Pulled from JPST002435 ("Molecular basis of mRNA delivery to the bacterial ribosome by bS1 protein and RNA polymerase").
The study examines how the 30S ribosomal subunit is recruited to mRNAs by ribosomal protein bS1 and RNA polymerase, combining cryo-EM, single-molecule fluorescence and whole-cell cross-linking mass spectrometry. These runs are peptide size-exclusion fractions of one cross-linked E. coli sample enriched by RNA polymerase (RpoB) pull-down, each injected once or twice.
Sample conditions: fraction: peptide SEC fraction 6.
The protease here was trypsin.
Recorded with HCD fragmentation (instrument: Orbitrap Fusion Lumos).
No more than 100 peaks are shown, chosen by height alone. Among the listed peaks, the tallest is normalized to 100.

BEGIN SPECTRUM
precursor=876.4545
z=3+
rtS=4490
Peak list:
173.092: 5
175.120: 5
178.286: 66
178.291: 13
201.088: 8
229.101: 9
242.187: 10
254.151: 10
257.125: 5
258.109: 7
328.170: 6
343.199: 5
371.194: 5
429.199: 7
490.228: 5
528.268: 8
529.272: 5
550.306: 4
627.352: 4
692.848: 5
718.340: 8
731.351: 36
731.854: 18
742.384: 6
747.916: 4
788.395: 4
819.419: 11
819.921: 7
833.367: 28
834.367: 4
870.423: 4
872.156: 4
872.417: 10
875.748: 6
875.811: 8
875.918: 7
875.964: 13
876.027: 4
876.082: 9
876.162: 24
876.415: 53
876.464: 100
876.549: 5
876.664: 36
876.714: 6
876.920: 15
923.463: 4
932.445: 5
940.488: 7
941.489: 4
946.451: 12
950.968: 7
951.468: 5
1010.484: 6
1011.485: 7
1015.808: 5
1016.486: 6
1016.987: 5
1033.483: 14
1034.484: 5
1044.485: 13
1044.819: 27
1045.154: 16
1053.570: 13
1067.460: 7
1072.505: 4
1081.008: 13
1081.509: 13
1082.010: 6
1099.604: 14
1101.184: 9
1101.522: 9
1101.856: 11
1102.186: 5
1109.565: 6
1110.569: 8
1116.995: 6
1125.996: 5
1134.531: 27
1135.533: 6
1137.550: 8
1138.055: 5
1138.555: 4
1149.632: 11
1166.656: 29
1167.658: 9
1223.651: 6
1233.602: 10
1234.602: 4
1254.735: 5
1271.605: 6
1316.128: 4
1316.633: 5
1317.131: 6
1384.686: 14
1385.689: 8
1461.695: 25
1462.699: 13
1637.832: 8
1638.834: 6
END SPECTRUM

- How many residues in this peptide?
  Its length is 25 residues.

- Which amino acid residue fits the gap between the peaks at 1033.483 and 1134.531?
  The step is 101.048; threonine (T) has residue mass 101.048 and matches it.

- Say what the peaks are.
  y1 = 175.120, b3 = 257.125, internal-PMV = 328.170, y4 = 490.228, y6 = 718.340, y13 2+ = 731.351, y13 2+ isotope = 731.854, y7 = 833.367, y7 isotope = 834.367, b10-NH3 = 923.463, b10 = 940.488, b10 isotope = 941.489, y8 = 946.451, y9 = 1033.483, y9 isotope = 1034.484, b11 = 1053.570, y10 = 1134.531, y10 isotope = 1135.533, b12-NH3 = 1149.632, b12 = 1166.656, b12 isotope = 1167.658, y11 = 1233.602, y11 isotope = 1234.602, y13 = 1461.695, y13 isotope = 1462.699

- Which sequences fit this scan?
  ANAATGNLNILLPMVTSLDEVDEAR
Confidence: near certain, 99%

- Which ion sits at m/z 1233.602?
  The m/z 1233.602 peak is y11, meaning the last 11 residues (VTSLDEVDEAR), charge 1+.

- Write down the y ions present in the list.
  y1, y4, y6, y7, y8, y9, y10, y11 and y13.

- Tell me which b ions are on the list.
  b3, b10, b11 and b12.